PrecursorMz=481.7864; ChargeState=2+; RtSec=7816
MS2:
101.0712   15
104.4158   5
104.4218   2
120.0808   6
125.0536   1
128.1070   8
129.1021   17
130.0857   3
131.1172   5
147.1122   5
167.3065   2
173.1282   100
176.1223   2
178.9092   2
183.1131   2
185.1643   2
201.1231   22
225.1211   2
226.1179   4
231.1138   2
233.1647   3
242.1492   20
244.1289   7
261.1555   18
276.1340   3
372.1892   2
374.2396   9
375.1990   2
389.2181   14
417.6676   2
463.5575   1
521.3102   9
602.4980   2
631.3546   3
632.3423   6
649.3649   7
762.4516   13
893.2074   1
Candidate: TVIQFLNK
Posterior probability: 99%
Mods: none
Precursor mass error: -1.5 ppm
Matched intensity: 84%
Backbone bonds with an ion: 6 of 7
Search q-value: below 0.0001
Protein match: Bacterioferritin (bfr, A0ABR4RG81)
Position in protein: 6-13
Precursor neutral mass: 961.558 Da
Residues whose order the peaks leave open: T1-V2
Peak annotations:
y_1 +K: 147.1122
y_2 +N: 261.1555
y_3 +L: 374.2396
y_4 +F: 521.3102
y_5 +Q: 649.3649
y_6 +I: 762.4516
b_2 +TV: 201.1231
y_1-H2O: 129.1021
y_1-NH3: 130.0857
y_2-NH3: 244.1289
y_5-NH3: 632.3423
b_2-H2O: 183.1131
a_2: 173.1282
internal IQ: 242.1492
internal QF: 276.1340
internal IQF: 389.2181
Imm-Q: 101.0712
Imm-F: 120.0808

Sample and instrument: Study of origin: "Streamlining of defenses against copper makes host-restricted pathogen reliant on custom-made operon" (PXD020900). The sample comes from Bordetella bronchiseptica. Sample details: material: cells; medium: Stainer-Scholte medium. Digestion protease: trypsin. Source instrument: Q Exactive.